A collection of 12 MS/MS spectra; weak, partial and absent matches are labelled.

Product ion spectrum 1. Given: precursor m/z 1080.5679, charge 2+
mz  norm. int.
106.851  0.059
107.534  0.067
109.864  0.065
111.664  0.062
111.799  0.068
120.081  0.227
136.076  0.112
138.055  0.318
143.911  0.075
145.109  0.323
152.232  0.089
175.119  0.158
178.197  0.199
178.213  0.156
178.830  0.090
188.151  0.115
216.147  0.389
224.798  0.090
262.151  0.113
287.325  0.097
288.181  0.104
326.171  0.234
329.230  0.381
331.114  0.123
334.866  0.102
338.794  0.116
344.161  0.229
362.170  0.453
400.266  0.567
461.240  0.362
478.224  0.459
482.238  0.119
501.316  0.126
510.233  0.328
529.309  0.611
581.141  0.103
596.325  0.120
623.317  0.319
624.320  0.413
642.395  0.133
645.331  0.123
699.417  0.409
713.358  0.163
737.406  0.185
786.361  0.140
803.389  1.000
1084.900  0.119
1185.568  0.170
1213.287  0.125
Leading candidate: unidentified

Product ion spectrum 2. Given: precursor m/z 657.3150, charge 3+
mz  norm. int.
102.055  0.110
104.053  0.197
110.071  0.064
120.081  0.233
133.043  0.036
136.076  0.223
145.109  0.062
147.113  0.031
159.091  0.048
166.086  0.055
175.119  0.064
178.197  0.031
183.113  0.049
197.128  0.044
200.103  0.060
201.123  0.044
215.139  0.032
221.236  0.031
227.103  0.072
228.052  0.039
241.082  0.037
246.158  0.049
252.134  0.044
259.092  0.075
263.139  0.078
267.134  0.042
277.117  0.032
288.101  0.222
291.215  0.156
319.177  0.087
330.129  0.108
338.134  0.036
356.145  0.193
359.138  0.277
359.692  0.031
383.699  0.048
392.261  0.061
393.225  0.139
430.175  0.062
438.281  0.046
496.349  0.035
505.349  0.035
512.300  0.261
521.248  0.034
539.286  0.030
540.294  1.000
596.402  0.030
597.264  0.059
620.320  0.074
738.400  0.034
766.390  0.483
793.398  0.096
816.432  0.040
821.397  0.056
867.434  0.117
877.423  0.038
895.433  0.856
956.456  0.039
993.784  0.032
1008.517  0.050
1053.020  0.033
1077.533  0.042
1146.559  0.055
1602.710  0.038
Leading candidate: unidentified

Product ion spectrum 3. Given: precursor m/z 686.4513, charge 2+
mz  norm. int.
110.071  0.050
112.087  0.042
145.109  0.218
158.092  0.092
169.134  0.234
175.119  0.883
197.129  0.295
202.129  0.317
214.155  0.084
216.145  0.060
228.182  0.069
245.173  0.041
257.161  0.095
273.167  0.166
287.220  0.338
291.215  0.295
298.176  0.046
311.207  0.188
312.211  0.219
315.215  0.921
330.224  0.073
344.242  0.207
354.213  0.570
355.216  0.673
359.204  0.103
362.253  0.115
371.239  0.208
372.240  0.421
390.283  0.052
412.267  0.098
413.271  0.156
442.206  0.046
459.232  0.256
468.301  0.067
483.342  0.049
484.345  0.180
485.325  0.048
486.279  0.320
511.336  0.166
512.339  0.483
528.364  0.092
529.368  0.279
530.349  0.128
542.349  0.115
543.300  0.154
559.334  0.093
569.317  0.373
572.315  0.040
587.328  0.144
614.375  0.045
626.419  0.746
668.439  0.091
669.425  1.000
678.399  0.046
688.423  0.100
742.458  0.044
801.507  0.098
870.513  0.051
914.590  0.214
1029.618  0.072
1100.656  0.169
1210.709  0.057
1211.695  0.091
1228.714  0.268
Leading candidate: no confident match

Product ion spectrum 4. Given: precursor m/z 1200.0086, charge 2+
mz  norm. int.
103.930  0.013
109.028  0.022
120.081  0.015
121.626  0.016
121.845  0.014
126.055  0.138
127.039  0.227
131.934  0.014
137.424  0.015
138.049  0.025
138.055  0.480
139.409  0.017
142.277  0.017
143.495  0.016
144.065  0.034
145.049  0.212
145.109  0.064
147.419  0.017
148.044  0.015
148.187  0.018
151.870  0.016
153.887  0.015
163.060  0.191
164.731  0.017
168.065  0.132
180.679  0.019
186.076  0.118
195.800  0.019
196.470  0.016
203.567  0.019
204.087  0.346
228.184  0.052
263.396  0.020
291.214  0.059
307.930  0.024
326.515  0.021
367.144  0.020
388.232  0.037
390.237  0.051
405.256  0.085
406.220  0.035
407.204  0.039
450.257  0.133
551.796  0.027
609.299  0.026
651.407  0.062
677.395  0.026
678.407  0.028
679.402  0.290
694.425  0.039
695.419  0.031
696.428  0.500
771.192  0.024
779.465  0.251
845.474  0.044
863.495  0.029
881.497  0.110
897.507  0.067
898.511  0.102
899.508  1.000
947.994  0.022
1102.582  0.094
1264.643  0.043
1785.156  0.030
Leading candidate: unidentified

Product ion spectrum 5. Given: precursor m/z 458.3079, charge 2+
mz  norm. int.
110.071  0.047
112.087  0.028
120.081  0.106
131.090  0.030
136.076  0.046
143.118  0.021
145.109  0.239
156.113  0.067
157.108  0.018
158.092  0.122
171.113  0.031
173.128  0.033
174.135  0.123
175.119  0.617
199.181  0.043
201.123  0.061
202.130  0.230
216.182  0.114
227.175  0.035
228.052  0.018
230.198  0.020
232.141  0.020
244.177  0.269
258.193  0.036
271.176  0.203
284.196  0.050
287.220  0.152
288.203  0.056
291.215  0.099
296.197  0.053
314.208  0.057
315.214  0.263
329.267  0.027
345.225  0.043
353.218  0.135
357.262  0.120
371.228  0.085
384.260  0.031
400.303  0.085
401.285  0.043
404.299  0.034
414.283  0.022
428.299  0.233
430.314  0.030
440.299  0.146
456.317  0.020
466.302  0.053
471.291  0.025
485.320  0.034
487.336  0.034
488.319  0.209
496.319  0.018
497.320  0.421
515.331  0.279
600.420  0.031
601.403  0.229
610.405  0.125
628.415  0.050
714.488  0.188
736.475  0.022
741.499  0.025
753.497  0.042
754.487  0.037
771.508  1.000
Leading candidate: unidentified

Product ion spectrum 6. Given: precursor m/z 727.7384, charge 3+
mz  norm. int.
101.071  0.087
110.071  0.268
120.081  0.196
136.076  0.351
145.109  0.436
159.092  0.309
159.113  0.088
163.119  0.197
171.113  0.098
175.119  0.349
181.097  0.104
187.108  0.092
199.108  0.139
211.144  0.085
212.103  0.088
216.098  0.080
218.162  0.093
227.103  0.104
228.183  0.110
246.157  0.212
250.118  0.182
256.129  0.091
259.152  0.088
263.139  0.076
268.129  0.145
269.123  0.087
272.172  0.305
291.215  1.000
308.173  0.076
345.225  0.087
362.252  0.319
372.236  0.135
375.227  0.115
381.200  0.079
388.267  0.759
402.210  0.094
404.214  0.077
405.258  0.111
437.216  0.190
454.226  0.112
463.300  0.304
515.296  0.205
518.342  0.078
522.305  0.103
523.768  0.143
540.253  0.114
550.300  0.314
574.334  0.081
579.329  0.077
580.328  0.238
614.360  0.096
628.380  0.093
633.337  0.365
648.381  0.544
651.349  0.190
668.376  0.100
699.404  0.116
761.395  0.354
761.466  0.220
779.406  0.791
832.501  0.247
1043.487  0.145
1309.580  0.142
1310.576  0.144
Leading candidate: no peptide assigned

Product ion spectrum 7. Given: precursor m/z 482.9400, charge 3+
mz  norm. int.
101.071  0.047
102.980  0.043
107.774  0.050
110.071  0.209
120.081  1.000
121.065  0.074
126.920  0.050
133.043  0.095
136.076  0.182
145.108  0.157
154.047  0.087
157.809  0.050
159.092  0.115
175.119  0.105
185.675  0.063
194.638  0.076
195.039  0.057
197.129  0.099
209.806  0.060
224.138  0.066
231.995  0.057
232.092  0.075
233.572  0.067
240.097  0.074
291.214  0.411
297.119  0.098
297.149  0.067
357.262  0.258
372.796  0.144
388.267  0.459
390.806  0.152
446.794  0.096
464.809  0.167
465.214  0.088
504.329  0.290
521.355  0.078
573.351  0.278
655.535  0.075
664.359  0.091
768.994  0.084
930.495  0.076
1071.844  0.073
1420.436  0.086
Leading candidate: (+144.10)-VIFC(+57.02)FFTPK(+144.10)
Conf.: 70%
Next best: other 30%
Explained peaks: 120.08 is immonium F | 133.04 is immonium C(cam) | 145.11 is tag ion | 194.64 is y2²⁺ | 291.21 is y1 | 357.26 is b2 | 388.27 is y2 | 504.33 is b3 | 664.36 is b4

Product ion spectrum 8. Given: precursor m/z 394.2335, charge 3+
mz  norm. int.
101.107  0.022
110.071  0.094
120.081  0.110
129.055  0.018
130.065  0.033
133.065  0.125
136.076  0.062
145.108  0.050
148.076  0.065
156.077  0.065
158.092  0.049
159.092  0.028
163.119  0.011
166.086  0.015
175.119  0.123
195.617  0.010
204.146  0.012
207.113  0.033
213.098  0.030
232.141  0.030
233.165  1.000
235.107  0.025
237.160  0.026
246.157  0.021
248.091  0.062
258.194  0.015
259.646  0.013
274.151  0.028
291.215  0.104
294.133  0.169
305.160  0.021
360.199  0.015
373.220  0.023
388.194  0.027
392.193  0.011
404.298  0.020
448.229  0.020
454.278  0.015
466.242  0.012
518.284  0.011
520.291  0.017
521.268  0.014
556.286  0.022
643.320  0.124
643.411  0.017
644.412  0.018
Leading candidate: unassigned

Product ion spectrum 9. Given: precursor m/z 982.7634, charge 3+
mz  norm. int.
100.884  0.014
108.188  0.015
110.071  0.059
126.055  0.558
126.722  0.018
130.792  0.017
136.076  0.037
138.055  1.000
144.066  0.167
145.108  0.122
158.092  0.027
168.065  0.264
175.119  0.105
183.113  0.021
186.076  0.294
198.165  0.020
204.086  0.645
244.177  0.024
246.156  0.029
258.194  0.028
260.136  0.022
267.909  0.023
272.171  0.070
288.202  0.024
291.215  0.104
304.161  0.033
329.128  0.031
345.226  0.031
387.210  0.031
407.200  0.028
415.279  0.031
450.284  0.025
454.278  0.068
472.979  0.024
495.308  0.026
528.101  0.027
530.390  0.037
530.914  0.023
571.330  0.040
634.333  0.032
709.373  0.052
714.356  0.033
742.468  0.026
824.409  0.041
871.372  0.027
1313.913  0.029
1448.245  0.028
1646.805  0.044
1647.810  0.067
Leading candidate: not identified

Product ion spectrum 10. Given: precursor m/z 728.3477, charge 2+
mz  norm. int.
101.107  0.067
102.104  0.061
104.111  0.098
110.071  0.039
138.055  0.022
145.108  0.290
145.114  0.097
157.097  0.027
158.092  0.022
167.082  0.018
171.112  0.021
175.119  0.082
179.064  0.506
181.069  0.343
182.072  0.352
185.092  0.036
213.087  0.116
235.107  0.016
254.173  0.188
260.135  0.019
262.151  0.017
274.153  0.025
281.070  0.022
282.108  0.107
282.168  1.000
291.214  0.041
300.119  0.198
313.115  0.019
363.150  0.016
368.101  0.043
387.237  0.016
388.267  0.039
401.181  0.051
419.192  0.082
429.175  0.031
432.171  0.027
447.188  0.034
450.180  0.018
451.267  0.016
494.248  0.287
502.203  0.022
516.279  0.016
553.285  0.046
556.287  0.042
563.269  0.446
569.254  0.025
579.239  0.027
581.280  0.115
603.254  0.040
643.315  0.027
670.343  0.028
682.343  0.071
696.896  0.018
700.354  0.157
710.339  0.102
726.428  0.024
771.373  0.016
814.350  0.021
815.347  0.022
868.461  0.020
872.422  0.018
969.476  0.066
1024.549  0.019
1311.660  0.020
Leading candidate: no confident match

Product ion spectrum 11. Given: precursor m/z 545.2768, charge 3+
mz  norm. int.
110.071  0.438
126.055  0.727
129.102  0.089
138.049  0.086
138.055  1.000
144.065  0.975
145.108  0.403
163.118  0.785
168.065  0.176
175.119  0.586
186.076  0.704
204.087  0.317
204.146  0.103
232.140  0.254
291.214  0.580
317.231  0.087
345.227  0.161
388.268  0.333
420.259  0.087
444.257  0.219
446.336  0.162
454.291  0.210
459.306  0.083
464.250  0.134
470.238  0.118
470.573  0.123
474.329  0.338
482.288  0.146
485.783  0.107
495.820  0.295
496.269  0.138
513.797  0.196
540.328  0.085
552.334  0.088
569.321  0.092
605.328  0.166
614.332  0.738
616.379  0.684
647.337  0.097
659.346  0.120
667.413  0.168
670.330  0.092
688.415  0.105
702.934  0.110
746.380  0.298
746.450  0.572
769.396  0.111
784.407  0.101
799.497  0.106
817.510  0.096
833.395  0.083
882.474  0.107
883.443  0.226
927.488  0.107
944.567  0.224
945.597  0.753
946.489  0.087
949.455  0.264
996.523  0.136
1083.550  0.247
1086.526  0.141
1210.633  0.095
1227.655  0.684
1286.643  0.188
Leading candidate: none found

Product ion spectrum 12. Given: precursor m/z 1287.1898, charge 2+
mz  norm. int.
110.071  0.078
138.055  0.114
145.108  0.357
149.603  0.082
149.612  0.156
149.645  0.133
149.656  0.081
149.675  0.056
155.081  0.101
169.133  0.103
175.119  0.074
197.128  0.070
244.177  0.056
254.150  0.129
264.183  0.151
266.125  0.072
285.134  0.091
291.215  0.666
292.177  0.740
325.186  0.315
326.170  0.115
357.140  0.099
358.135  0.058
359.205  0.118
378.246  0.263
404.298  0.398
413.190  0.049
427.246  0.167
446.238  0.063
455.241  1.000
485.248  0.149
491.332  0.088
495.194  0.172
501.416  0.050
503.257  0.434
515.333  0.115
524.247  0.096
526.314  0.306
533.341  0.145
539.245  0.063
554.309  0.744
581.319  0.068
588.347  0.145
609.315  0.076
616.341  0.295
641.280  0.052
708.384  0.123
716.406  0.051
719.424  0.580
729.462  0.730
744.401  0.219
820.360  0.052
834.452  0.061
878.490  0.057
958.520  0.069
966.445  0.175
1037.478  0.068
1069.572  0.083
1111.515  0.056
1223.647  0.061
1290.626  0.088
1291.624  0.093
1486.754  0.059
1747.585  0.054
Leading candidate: unknown

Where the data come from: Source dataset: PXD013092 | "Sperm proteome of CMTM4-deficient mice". Sample from Mus musculus. Recorded for this sample: material: sperm; itraq mix: Cmtm4 knockout and wild type. The digestion used trypsin. The instrument in this experiment was Q Exactive.